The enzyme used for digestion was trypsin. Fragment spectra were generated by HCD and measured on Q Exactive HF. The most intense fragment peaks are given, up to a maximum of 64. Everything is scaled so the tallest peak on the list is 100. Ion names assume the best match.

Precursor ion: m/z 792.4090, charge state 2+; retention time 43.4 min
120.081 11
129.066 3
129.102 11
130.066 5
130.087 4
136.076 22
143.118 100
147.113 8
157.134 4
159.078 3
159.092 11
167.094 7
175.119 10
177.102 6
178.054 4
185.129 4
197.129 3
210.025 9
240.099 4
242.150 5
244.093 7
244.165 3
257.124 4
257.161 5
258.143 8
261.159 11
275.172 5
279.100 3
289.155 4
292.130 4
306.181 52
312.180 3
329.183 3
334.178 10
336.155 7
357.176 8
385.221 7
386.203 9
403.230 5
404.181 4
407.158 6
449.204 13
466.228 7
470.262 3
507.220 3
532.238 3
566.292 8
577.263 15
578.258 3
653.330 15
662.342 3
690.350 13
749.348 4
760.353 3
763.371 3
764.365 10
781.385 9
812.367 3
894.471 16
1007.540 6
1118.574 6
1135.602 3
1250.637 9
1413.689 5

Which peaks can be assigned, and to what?
129.10: y1-H2O, 130.09: y1-NH3, 136.08: imm(Y), 143.12: a1, 147.11: y1, 242.15: internal QL, 244.09: internal DQ, 257.12: internal QQ, 257.16: y2-H2O, 258.14: y2-NH3, 275.17: y2, 279.10: internal YD, 292.13: internal YQ, 306.18: a2, 329.18: internal LQS, 334.18: b2, 357.18: internal DQL, 385.22: y3-H2O, 386.20: y3-NH3, 403.23: y3, 407.16: internal YDQ, 449.20: b3, 470.26: internal DQLL, 507.22: internal QSYQ, 566.29: y4, 577.26: b4, 653.33: y5, 690.35: b5, 763.37: y6-H2O, 764.37: y6-NH3, 781.39: y6, 894.47: y7, 1007.54: y8, 1118.57: y9-NH3, 1135.60: y9, 1250.64: y10, 1413.69: y11

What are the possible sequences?
1. [Carbamidomethyl]-LYDQLLQSYQQK | 90%

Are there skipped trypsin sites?
No missed cleavages.

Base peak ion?
The peak at m/z 143.118 is a1: the first residue (L), charge 1+, minus CO.

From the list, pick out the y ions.
y1, y2, y3, y4, y5, y6, y7, y8, y9, y10 and y11.